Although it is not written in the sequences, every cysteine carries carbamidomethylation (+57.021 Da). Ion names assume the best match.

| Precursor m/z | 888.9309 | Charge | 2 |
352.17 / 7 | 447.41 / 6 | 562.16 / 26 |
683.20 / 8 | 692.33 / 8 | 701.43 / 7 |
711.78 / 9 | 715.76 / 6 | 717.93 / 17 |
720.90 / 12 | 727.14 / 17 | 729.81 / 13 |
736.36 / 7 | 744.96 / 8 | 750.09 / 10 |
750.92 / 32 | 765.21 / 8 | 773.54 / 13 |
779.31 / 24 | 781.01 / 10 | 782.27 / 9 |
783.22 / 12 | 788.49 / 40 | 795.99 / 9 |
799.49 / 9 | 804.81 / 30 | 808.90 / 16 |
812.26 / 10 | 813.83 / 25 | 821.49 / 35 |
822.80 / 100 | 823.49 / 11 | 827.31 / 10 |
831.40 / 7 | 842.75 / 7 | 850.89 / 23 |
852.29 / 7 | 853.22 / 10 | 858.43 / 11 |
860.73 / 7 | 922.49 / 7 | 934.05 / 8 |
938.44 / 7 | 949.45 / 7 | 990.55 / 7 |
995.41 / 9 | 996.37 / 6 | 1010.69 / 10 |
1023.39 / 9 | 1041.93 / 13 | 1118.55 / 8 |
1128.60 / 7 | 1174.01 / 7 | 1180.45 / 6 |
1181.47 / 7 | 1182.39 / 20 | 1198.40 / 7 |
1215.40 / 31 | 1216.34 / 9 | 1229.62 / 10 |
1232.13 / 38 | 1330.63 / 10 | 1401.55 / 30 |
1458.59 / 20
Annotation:
* 736.36 = y7
* 1215.40 = y12
* 782.27 = y15²⁺
* 831.40 = y16²⁺
* 352.17 = b3
* 562.16 = b5
* 853.22 = b8
* 1128.60 = b11
* 1229.62 = b12
* 1330.63 = b13
* 1401.55 = b14
* 701.43 = b14²⁺
* 1458.59 = b15
* 729.81 = b15²⁺
* 822.80 = b16²⁺
* 1198.40 = y12-NH3
* 922.49 = b9-H2O
* 1023.39 = b10-H2O
* 1216.34 = y12+i
Peptide: DVHPLPPPSTSTTAGWN (confidence 99%)
Monoisotopic mass: 1775.8479 Da | Precursor mass error: -0.3 ppm | Share of listed intensity explained: 35% | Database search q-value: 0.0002 | Organism: Schizosaccharomyces pombe | Precursor neutral mass: 1775.847 Da

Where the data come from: This one is from Schizosaccharomyces pombe OY26. Conditions of this sample: strain: oy26; material: whole cell lysate; extract: in-gel digest with AspN. Proteins were subjected to digestion with Asp-N. Acquisition: CID on LTQ Orbitrap Elite. Fragment m/z values are accurate only to about 0.5.